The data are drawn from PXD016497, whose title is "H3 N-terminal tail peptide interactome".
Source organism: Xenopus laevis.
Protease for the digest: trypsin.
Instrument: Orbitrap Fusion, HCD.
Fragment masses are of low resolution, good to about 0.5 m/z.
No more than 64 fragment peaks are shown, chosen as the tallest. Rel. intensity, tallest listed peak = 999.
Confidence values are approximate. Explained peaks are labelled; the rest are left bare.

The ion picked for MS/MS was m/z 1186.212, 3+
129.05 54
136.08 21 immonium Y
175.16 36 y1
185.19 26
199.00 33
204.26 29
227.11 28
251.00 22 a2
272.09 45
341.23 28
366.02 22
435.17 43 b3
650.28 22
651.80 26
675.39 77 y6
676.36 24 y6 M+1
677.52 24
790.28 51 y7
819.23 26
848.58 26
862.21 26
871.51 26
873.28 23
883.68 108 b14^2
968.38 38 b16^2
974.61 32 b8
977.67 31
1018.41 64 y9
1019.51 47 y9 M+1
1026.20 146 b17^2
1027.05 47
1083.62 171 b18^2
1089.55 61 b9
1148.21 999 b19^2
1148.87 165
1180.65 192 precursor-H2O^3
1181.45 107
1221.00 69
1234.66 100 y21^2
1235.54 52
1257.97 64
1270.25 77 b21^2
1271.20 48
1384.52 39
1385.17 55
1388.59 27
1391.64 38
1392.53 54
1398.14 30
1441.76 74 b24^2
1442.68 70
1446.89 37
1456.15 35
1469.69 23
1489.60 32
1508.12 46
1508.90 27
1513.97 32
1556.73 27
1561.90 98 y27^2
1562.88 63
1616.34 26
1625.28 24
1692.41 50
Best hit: DYRPISELDRYEVEGLDDEEDVEDLTASQR
How sure: high
Calculated mass: 3555.6125 Da | Protein: DNA replication licensing factor mcm2 (mcm2, P55861) | Protein positions: 65-94 | Measured neutral mass: 3555.614 Da